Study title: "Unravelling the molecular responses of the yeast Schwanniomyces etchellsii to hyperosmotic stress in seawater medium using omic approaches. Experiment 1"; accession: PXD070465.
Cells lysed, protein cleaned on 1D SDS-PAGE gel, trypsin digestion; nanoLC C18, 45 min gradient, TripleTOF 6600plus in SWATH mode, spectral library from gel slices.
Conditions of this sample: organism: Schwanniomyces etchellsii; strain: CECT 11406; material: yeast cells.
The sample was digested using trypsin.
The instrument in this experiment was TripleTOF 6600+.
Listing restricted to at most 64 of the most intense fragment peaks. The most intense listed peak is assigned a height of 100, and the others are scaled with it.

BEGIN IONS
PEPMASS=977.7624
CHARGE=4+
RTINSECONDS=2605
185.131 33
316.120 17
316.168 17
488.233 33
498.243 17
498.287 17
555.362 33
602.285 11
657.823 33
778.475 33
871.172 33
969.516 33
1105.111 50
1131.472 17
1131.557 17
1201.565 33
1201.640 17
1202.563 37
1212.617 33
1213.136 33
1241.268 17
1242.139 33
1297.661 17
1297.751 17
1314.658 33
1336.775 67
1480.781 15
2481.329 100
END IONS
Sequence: WEPNQFQSIALIGGGTGITPLYQLLHEITKNPEDK
Conf.: 60%
Observed mass: 3907.020 Da
Peak labels: 488.233 y4+ | 602.285 y5+ | 969.516 y16++ | 1105.111 y19++ | 1201.565 b10+ | 1202.563 b10+ isotope | 1314.658 b11+ | 1480.781 y28-H2O++ | 2481.329 y23+